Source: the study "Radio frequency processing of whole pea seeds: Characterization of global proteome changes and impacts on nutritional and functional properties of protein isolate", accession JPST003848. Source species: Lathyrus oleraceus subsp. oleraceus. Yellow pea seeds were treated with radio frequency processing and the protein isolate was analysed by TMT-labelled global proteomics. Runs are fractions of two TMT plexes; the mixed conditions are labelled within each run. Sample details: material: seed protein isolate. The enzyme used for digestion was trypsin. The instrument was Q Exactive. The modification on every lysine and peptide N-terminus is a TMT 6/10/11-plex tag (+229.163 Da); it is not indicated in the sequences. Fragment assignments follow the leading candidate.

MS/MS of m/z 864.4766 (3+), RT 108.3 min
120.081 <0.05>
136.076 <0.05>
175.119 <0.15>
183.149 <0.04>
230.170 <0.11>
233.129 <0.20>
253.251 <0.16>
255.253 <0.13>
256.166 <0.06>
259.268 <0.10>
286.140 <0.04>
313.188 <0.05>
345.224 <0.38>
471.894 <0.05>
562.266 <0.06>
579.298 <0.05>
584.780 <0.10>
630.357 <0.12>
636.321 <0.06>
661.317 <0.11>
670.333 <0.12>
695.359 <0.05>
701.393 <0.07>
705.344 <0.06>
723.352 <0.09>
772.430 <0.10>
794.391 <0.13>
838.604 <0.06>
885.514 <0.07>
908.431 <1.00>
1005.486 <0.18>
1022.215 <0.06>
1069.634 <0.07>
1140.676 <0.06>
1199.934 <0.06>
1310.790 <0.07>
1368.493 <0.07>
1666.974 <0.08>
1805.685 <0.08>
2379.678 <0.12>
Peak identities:
908.431 → b7
345.224 → y3
1005.486 → b8
175.119 → y1
794.391 → b6
630.357 → y6
230.170 → tag ion
772.430 → y8
723.352 → b5
1310.790 → y14
701.393 → y7
885.514 → y9
1069.634 → y11
1140.676 → y12
636.321 → b4
705.344 → b5-H2O
256.166 → int LAA
579.298 → b3
695.359 → a5
136.076 → imm. Y
120.081 → imm. F
313.188 → int GLAA
286.140 → int GID
Suggested sequence: SFDGSANPYLGLAAILAAGIDGLR
Certainty: 0.99
Chemical formula: C114[13C]4H188N29[15N]O35
Monoisotopic mass: 2590.3958 Da
Error: +4.7 ppm
Backbone bonds with an ion: 15 of 23
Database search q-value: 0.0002
Precursor neutral mass: 2590.408 Da
Residues the ladder does not order: S1-D3, Y9-L10, G11-L12, A14-I15, G19-D21, G22-L23